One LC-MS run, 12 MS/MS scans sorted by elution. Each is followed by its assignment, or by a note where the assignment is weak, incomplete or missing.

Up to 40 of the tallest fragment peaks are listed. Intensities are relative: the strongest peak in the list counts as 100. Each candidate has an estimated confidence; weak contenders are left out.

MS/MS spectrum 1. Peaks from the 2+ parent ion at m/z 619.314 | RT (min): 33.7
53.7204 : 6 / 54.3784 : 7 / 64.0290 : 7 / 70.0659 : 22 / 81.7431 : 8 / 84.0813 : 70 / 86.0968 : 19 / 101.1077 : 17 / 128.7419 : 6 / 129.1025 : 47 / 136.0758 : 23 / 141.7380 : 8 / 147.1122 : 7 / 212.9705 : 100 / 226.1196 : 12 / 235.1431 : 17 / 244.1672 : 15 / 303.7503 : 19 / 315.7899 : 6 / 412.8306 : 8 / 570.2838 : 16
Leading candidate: KNYVYPDNPK
Assignment confidence: probable, 90%
Cleavages seen: 3 of 9; Protein: Aspartyl/glutamyl-tRNA(Asn/Gln) amidotransferase subunit B (gatB, A0ABN9YS00)
Assignments:
53.7204 : 6 "?" / 54.3784 : 7 "?" / 64.0290 : 7 "?" / 70.0659 : 22 "immonium P" / 81.7431 : 8 "?" / 84.0813 : 70 "immonium K-NH3" / 86.0968 : 19 "?" / 101.1077 : 17 "a1" / 128.7419 : 6 "?" / 129.1025 : 47 "y1-H2O" / 136.0758 : 23 "immonium Y" / 141.7380 : 8 "?" / 147.1122 : 7 "y1" / 212.9705 : 100 "?" / 226.1196 : 12 "b2-NH3" / 235.1431 : 17 "?" / 244.1672 : 15 "y2" / 303.7503 : 19 "?" / 315.7899 : 6 "?" / 412.8306 : 8 "?" / 570.2838 : 16 "y5"

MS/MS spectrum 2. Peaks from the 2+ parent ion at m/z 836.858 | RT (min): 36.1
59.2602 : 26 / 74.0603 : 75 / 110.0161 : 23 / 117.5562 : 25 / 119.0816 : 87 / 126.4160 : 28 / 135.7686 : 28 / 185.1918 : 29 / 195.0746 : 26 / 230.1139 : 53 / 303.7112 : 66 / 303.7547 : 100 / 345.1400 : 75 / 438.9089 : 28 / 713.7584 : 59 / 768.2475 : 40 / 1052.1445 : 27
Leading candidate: TQDFYNEQEGGQEK
Assignment confidence: uncertain, 60%
Assignments:
59.2602 : 26 "?" / 74.0603 : 75 "a1" / 110.0161 : 23 "?" / 117.5562 : 25 "?" / 119.0816 : 87 "?" / 126.4160 : 28 "?" / 135.7686 : 28 "?" / 185.1918 : 29 "?" / 195.0746 : 26 "?" / 230.1139 : 53 "b2" / 303.7112 : 66 "?" / 303.7547 : 100 "?" / 345.1400 : 75 "b3" / 438.9089 : 28 "?" / 713.7584 : 59 "?" / 768.2475 : 40 "?" / 1052.1445 : 27 "?"

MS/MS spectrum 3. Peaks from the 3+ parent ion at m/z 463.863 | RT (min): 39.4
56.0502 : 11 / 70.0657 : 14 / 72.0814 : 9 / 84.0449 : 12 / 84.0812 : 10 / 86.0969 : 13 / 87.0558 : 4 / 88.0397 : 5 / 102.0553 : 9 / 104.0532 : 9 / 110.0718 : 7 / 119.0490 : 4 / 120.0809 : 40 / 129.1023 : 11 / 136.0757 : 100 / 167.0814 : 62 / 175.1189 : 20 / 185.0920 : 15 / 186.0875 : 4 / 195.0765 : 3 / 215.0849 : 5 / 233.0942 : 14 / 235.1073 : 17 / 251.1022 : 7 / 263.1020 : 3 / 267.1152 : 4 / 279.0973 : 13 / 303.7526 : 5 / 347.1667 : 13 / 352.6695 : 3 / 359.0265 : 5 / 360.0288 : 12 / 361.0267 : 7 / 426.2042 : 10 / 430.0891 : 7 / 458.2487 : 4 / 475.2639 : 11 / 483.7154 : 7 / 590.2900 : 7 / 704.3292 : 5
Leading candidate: EMYDFNDKGDR
Assignment confidence: secure, 99%
Cleavages seen: 7 of 10; Protein: Histidine--tRNA ligase (hisS, A0ABN9YIN2)
Assignments:
56.0502 : 11 "?" / 70.0657 : 14 "?" / 72.0814 : 9 "?" / 84.0449 : 12 "immonium E-H2O" / 84.0812 : 10 "immonium K-NH3" / 86.0969 : 13 "?" / 87.0558 : 4 "immonium N" / 88.0397 : 5 "immonium D" / 102.0553 : 9 "a1" / 104.0532 : 9 "immonium M" / 110.0718 : 7 "?" / 119.0490 : 4 "?" / 120.0809 : 40 "immonium F" / 129.1023 : 11 "?" / 136.0757 : 100 "immonium Y" / 167.0814 : 62 "?" / 175.1189 : 20 "y1" / 185.0920 : 15 "?" / 186.0875 : 4 "?" / 195.0765 : 3 "?" / 215.0849 : 5 "?" / 233.0942 : 14 "a2" / 235.1073 : 17 "DF-CO internal" / 251.1022 : 7 "YD-CO internal" / 263.1020 : 3 "DF internal" / 267.1152 : 4 "?" / 279.0973 : 13 "YD internal" / 303.7526 : 5 "?" / 347.1667 : 13 "y3" / 352.6695 : 3 "y6 2+" / 359.0265 : 5 "?" / 360.0288 : 12 "?" / 361.0267 : 7 "?" / 426.2042 : 10 "y7 2+" / 430.0891 : 7 "?" / 458.2487 : 4 "?" / 475.2639 : 11 "y4" / 483.7154 : 7 "y8 2+" / 590.2900 : 7 "y5" / 704.3292 : 5 "y6"

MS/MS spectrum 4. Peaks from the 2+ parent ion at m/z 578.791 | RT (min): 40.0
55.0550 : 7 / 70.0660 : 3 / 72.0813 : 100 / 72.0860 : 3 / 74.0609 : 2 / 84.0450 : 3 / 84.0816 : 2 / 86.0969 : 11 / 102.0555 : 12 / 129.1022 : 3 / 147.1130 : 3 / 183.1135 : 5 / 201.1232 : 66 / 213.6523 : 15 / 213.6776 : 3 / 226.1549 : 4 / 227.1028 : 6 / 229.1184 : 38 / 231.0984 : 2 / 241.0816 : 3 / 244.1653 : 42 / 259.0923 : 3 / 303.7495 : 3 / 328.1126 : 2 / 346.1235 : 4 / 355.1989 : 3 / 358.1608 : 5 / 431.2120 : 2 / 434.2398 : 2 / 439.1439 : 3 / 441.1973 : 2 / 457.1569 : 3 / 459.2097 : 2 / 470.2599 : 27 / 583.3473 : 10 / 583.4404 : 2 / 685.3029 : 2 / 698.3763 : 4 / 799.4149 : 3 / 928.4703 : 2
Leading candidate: VEETDLPEPK
Assignment confidence: secure, 99%
Cleavages seen: 7 of 9; Protein: Threonine dehydrogenase or Mannitol dehydrogenase (Mdh) (R53137_KAKDMLNK_00044, A0ABM9MLB9)
Assignments:
55.0550 : 7 "?" / 70.0660 : 3 "immonium P" / 72.0813 : 100 "immonium V" / 72.0860 : 3 "?" / 74.0609 : 2 "immonium T" / 84.0450 : 3 "immonium E-H2O" / 84.0816 : 2 "immonium K-NH3" / 86.0969 : 11 "immonium L/I" / 102.0555 : 12 "immonium E" / 129.1022 : 3 "y1-H2O" / 147.1130 : 3 "y1" / 183.1135 : 5 "?" / 201.1232 : 66 "a2" / 213.6523 : 15 "?" / 213.6776 : 3 "?" / 226.1549 : 4 "y2-H2O" / 227.1028 : 6 "PE internal" / 229.1184 : 38 "b2" / 231.0984 : 2 "ET internal" / 241.0816 : 3 "EE-H2O internal" / 244.1653 : 42 "y2" / 259.0923 : 3 "EE internal" / 303.7495 : 3 "?" / 328.1126 : 2 "ETD-H2O internal" / 346.1235 : 4 "ETD internal" / 355.1989 : 3 "y3-H2O" / 358.1608 : 5 "b3" / 431.2120 : 2 "a4" / 434.2398 : 2 "?" / 439.1439 : 3 "?" / 441.1973 : 2 "b4-H2O" / 457.1569 : 3 "?" / 459.2097 : 2 "b4" / 470.2599 : 27 "y4" / 583.3473 : 10 "y5" / 583.4404 : 2 "?" / 685.3029 : 2 "?" / 698.3763 : 4 "y6" / 799.4149 : 3 "y7" / 928.4703 : 2 "y8"

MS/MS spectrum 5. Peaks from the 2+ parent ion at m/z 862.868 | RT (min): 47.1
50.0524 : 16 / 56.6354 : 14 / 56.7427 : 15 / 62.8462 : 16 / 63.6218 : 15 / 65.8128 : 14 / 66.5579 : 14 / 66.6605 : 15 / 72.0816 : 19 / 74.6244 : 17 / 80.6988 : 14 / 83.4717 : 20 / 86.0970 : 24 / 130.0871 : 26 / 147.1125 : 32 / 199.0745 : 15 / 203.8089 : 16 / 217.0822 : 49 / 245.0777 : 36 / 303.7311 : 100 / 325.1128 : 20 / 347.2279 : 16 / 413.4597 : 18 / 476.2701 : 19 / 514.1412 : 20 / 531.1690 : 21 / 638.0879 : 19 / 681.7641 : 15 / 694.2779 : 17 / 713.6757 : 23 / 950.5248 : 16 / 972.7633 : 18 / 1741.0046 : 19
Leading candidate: DEDNGMGSSDLQESLK
Assignment confidence: probable, 90%
Cleavages seen: 5 of 15; Protein: Type I restriction enzyme endonuclease subunit (R53137_KAKDMLNK_01138, A0ABM9MXR0)
Assignments:
50.0524 : 16 "?" / 56.6354 : 14 "?" / 56.7427 : 15 "?" / 62.8462 : 16 "?" / 63.6218 : 15 "?" / 65.8128 : 14 "?" / 66.5579 : 14 "?" / 66.6605 : 15 "?" / 72.0816 : 19 "?" / 74.6244 : 17 "?" / 80.6988 : 14 "?" / 83.4717 : 20 "?" / 86.0970 : 24 "immonium L/I" / 130.0871 : 26 "y1-NH3" / 147.1125 : 32 "y1" / 199.0745 : 15 "?" / 203.8089 : 16 "?" / 217.0822 : 49 "a2" / 245.0777 : 36 "b2" / 303.7311 : 100 "?" / 325.1128 : 20 "?" / 347.2279 : 16 "y3" / 413.4597 : 18 "?" / 476.2701 : 19 "y4" / 514.1412 : 20 "b5-NH3" / 531.1690 : 21 "b5" / 638.0879 : 19 "?" / 681.7641 : 15 "?" / 694.2779 : 17 "?" / 713.6757 : 23 "?" / 950.5248 : 16 "?" / 972.7633 : 18 "?" / 1741.0046 : 19 "?"

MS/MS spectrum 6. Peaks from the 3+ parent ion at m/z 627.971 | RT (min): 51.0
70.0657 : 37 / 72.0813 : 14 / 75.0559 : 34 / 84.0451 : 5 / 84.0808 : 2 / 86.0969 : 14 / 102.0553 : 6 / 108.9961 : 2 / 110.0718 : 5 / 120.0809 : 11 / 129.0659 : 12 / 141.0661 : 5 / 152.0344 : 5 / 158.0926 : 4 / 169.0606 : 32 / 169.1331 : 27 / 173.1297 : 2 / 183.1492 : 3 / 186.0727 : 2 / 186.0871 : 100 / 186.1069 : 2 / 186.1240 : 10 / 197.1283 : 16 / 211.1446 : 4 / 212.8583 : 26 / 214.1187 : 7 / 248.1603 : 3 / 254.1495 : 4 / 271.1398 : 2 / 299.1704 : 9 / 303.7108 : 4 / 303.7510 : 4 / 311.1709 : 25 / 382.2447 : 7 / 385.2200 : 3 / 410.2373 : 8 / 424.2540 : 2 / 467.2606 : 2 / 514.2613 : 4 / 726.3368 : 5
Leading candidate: GQLPVNVGFDEPDEHTK
Assignment confidence: probable, 90%
Cleavages seen: 6 of 16
Assignments:
70.0657 : 37 "immonium P" / 72.0813 : 14 "immonium V" / 75.0559 : 34 "?" / 84.0451 : 5 "immonium E-H2O" / 84.0808 : 2 "immonium K-NH3" / 86.0969 : 14 "immonium L/I" / 102.0553 : 6 "immonium E" / 108.9961 : 2 "?" / 110.0718 : 5 "immonium H" / 120.0809 : 11 "immonium F" / 129.0659 : 12 "?" / 141.0661 : 5 "?" / 152.0344 : 5 "?" / 158.0926 : 4 "a2" / 169.0606 : 32 "b2-NH3" / 169.1331 : 27 "PV-CO internal" / 173.1297 : 2 "?" / 183.1492 : 3 "LP-CO internal" / 186.0727 : 2 "?" / 186.0871 : 100 "b2" / 186.1069 : 2 "?" / 186.1240 : 10 "VN-CO internal" / 197.1283 : 16 "PV internal" / 211.1446 : 4 "LP internal" / 212.8583 : 26 "?" / 214.1187 : 7 "VN internal" / 248.1603 : 3 "y2" / 254.1495 : 4 "?" / 271.1398 : 2 "NVG internal" / 299.1704 : 9 "b3" / 303.7108 : 4 "?" / 303.7510 : 4 "?" / 311.1709 : 25 "PVN internal" / 382.2447 : 7 "?" / 385.2200 : 3 "y3" / 410.2373 : 8 "PVNV internal" / 424.2540 : 2 "LPVN internal" / 467.2606 : 2 "PVNVG internal" / 514.2613 : 4 "y4" / 726.3368 : 5 "y6"

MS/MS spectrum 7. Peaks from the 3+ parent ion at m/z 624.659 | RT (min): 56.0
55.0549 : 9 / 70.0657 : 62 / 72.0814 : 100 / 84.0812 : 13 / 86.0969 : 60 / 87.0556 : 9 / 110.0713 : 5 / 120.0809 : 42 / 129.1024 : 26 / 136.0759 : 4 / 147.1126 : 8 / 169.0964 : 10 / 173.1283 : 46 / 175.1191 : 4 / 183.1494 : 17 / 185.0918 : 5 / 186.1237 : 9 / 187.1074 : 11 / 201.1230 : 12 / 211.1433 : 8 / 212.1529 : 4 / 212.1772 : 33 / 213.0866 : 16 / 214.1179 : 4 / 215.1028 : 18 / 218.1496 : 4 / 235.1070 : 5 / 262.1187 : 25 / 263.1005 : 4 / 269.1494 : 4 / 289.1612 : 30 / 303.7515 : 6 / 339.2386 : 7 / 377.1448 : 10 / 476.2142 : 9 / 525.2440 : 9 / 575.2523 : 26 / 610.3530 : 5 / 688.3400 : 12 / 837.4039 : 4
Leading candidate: VDFNVPIKDGVIGNDNR
Assignment confidence: probable, 90%
Cleavages seen: 6 of 16; Protein: Phosphoglycerate kinase (pgk, A0A3F3H4C0)
Assignments:
55.0549 : 9 "?" / 70.0657 : 62 "immonium P" / 72.0814 : 100 "immonium V" / 84.0812 : 13 "immonium K-NH3" / 86.0969 : 60 "immonium L/I" / 87.0556 : 9 "immonium N" / 110.0713 : 5 "?" / 120.0809 : 42 "immonium F" / 129.1024 : 26 "?" / 136.0759 : 4 "?" / 147.1126 : 8 "?" / 169.0964 : 10 "?" / 173.1283 : 46 "?" / 175.1191 : 4 "y1" / 183.1494 : 17 "PI-CO internal" / 185.0918 : 5 "?" / 186.1237 : 9 "NV-CO internal" / 187.1074 : 11 "a2" / 201.1230 : 12 "?" / 211.1433 : 8 "PI internal" / 212.1529 : 4 "?" / 212.1772 : 33 "?" / 213.0866 : 16 "?" / 214.1179 : 4 "NV internal" / 215.1028 : 18 "b2" / 218.1496 : 4 "?" / 235.1070 : 5 "DF-CO internal" / 262.1187 : 25 "FN internal" / 263.1005 : 4 "DF internal" / 269.1494 : 4 "?" / 289.1612 : 30 "y2" / 303.7515 : 6 "?" / 339.2386 : 7 "PIK internal" / 377.1448 : 10 "DFN internal" / 476.2142 : 9 "b4" / 525.2440 : 9 "?" / 575.2523 : 26 "y5" / 610.3530 : 5 "PIKDGV internal" / 688.3400 : 12 "y6" / 837.4039 : 4 "?"

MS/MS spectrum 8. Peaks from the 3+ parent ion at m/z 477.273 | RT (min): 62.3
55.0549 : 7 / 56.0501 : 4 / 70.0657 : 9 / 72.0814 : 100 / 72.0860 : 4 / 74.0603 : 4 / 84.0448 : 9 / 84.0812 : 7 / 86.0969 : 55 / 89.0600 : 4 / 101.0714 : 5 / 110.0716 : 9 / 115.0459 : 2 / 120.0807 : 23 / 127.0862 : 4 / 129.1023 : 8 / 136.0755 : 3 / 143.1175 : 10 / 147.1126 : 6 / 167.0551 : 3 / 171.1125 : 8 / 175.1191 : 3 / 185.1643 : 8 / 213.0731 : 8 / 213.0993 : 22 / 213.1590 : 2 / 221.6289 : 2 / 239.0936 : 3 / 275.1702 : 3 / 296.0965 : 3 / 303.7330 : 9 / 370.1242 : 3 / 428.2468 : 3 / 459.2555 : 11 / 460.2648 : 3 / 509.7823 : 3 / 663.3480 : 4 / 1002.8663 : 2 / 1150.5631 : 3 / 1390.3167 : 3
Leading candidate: VLADVGLVGFPSAGK
Assignment confidence: probable, 90%
Cleavages seen: 5 of 14
Assignments:
55.0549 : 7 "?" / 56.0501 : 4 "?" / 70.0657 : 9 "immonium P" / 72.0814 : 100 "immonium V" / 72.0860 : 4 "?" / 74.0603 : 4 "y1 2+" / 84.0448 : 9 "?" / 84.0812 : 7 "immonium K-NH3" / 86.0969 : 55 "immonium L/I" / 89.0600 : 4 "?" / 101.0714 : 5 "?" / 110.0716 : 9 "?" / 115.0459 : 2 "?" / 120.0807 : 23 "immonium F" / 127.0862 : 4 "?" / 129.1023 : 8 "y1-H2O" / 136.0755 : 3 "?" / 143.1175 : 10 "GL-CO internal" / 147.1126 : 6 "y1" / 167.0551 : 3 "?" / 171.1125 : 8 "GL internal" / 175.1191 : 3 "?" / 185.1643 : 8 "a2" / 213.0731 : 8 "?" / 213.0993 : 22 "?" / 213.1590 : 2 "b2" / 221.6289 : 2 "?" / 239.0936 : 3 "?" / 275.1702 : 3 "y3" / 296.0965 : 3 "?" / 303.7330 : 9 "?" / 370.1242 : 3 "?" / 428.2468 : 3 "?" / 459.2555 : 11 "y5" / 460.2648 : 3 "?" / 509.7823 : 3 "?" / 663.3480 : 4 "y7" / 1002.8663 : 2 "?" / 1150.5631 : 3 "?" / 1390.3167 : 3 "?"

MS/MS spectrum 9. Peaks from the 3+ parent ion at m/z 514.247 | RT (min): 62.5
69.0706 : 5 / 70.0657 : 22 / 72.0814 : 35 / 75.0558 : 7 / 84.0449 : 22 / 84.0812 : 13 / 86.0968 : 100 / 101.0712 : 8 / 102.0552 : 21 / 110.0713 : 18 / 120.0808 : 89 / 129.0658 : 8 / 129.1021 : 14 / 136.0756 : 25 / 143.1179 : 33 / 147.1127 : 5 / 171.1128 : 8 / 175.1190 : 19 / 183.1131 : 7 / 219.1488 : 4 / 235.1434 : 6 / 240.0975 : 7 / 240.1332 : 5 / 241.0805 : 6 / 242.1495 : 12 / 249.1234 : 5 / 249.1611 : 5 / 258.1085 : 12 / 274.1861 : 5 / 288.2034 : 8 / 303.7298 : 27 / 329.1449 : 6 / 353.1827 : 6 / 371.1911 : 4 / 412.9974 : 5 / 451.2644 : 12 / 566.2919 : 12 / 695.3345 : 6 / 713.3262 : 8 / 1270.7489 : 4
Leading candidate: EQIQEAFEDYLR
Assignment confidence: secure, 99%
Cleavages seen: 7 of 11; Protein: DegV family protein (FTRO_0070320, A0A3F3H0M7)
Assignments:
69.0706 : 5 "?" / 70.0657 : 22 "?" / 72.0814 : 35 "?" / 75.0558 : 7 "?" / 84.0449 : 22 "immonium E-H2O" / 84.0812 : 13 "?" / 86.0968 : 100 "immonium L/I" / 101.0712 : 8 "immonium Q" / 102.0552 : 21 "a1" / 110.0713 : 18 "?" / 120.0808 : 89 "immonium F" / 129.0658 : 8 "?" / 129.1021 : 14 "?" / 136.0756 : 25 "immonium Y" / 143.1179 : 33 "?" / 147.1127 : 5 "?" / 171.1128 : 8 "?" / 175.1190 : 19 "y1" / 183.1131 : 7 "?" / 219.1488 : 4 "?" / 235.1434 : 6 "?" / 240.0975 : 7 "b2-H2O" / 240.1332 : 5 "?" / 241.0805 : 6 "b2-NH3" / 242.1495 : 12 "QI internal" / 249.1234 : 5 "?" / 249.1611 : 5 "?" / 258.1085 : 12 "b2" / 274.1861 : 5 "?" / 288.2034 : 8 "y2" / 303.7298 : 27 "?" / 329.1449 : 6 "QEA internal" / 353.1827 : 6 "b3-H2O" / 371.1911 : 4 "b3" / 412.9974 : 5 "?" / 451.2644 : 12 "y3" / 566.2919 : 12 "y4" / 695.3345 : 6 "y5" / 713.3262 : 8 "?" / 1270.7489 : 4 "?"

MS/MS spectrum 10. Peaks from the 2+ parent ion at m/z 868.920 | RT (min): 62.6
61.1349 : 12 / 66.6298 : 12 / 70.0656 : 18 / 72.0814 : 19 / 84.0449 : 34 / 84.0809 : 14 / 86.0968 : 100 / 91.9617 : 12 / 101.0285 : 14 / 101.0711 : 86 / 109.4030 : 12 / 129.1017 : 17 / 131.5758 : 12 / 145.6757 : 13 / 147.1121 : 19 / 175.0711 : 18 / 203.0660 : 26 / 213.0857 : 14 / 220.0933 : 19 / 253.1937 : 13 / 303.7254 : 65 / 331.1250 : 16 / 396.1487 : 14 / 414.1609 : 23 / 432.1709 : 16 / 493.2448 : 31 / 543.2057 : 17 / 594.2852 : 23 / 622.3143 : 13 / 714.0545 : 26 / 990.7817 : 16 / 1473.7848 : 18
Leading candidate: SDQTEILENLTSQMK
Assignment confidence: probable, 90%
Cleavages seen: 6 of 14; Protein: UvrABC system protein B (uvrB, A0ABM9MZS2)
Assignments:
61.1349 : 12 "?" / 66.6298 : 12 "?" / 70.0656 : 18 "?" / 72.0814 : 19 "?" / 84.0449 : 34 "immonium E-H2O" / 84.0809 : 14 "immonium K-NH3" / 86.0968 : 100 "immonium L/I" / 91.9617 : 12 "?" / 101.0285 : 14 "?" / 101.0711 : 86 "immonium Q" / 109.4030 : 12 "?" / 129.1017 : 17 "y1-H2O" / 131.5758 : 12 "?" / 145.6757 : 13 "?" / 147.1121 : 19 "y1" / 175.0711 : 18 "a2" / 203.0660 : 26 "b2" / 213.0857 : 14 "?" / 220.0933 : 19 "?" / 253.1937 : 13 "?" / 303.7254 : 65 "?" / 331.1250 : 16 "b3" / 396.1487 : 14 "?" / 414.1609 : 23 "b4-H2O" / 432.1709 : 16 "b4" / 493.2448 : 31 "y4" / 543.2057 : 17 "b5-H2O" / 594.2852 : 23 "y5" / 622.3143 : 13 "?" / 714.0545 : 26 "?" / 990.7817 : 16 "?" / 1473.7848 : 18 "?"

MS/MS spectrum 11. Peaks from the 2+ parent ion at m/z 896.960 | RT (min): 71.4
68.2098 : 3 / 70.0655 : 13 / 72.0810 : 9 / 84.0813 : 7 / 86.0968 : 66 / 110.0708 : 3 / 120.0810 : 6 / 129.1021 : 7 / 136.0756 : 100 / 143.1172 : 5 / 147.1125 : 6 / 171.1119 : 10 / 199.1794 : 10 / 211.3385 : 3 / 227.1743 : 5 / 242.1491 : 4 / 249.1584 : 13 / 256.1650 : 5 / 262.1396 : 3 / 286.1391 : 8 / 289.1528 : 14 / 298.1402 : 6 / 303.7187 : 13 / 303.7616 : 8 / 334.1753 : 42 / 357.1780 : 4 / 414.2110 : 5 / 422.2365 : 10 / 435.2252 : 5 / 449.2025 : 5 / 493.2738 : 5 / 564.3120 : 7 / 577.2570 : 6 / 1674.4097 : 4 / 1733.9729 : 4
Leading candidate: GLYIGDAPEAIEAAFGAK
Assignment confidence: probable, 90%
Cleavages seen: 6 of 17
Assignments:
68.2098 : 3 "?" / 70.0655 : 13 "immonium P" / 72.0810 : 9 "?" / 84.0813 : 7 "immonium K-NH3" / 86.0968 : 66 "immonium L/I" / 110.0708 : 3 "?" / 120.0810 : 6 "immonium F" / 129.1021 : 7 "y1-H2O" / 136.0756 : 100 "immonium Y" / 143.1172 : 5 "a2" / 147.1125 : 6 "y1" / 171.1119 : 10 "b2" / 199.1794 : 10 "?" / 211.3385 : 3 "?" / 227.1743 : 5 "?" / 242.1491 : 4 "?" / 249.1584 : 13 "?" / 256.1650 : 5 "?" / 262.1396 : 3 "?" / 286.1391 : 8 "IGD internal" / 289.1528 : 14 "?" / 298.1402 : 6 "APE internal" / 303.7187 : 13 "?" / 303.7616 : 8 "?" / 334.1753 : 42 "b3" / 357.1780 : 4 "IGDA internal" / 414.2110 : 5 "?" / 422.2365 : 10 "y4" / 435.2252 : 5 "?" / 449.2025 : 5 "YIGD internal" / 493.2738 : 5 "y5" / 564.3120 : 7 "y6" / 577.2570 : 6 "?" / 1674.4097 : 4 "?" / 1733.9729 : 4 "?"

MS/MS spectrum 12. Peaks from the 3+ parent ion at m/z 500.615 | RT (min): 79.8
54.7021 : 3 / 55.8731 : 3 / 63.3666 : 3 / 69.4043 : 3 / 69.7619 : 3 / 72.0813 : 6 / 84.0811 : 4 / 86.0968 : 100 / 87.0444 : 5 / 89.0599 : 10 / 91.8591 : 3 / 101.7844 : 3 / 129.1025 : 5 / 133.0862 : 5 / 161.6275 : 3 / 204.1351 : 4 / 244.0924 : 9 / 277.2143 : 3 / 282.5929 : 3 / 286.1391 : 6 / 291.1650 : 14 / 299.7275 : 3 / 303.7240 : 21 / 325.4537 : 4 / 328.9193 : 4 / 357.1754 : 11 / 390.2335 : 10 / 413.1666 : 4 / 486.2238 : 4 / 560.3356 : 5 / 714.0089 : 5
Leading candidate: NEIIEILDGIVSGK
Assignment confidence: probable, 90%
Cleavages seen: 6 of 13; Protein: Type I restriction enzyme endonuclease subunit (R53137_KAKDMLNK_01138, A0ABM9MXR0)
Assignments:
54.7021 : 3 "?" / 55.8731 : 3 "?" / 63.3666 : 3 "?" / 69.4043 : 3 "?" / 69.7619 : 3 "?" / 72.0813 : 6 "immonium V" / 84.0811 : 4 "immonium K-NH3" / 86.0968 : 100 "immonium L/I" / 87.0444 : 5 "?" / 89.0599 : 10 "?" / 91.8591 : 3 "?" / 101.7844 : 3 "?" / 129.1025 : 5 "y1-H2O" / 133.0862 : 5 "?" / 161.6275 : 3 "?" / 204.1351 : 4 "y2" / 244.0924 : 9 "b2" / 277.2143 : 3 "?" / 282.5929 : 3 "?" / 286.1391 : 6 "LDG internal" / 291.1650 : 14 "y3" / 299.7275 : 3 "?" / 303.7240 : 21 "?" / 325.4537 : 4 "?" / 328.9193 : 4 "?" / 357.1754 : 11 "b3" / 390.2335 : 10 "y4" / 413.1666 : 4 "?" / 486.2238 : 4 "?" / 560.3356 : 5 "y6" / 714.0089 : 5 "?"

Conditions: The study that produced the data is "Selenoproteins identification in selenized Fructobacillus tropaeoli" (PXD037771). The material is from Fructobacillus tropaeoli. Proteins were cut into peptides with trypsin. Instrument used: Q Exactive HF. Fragmentation used: HCD.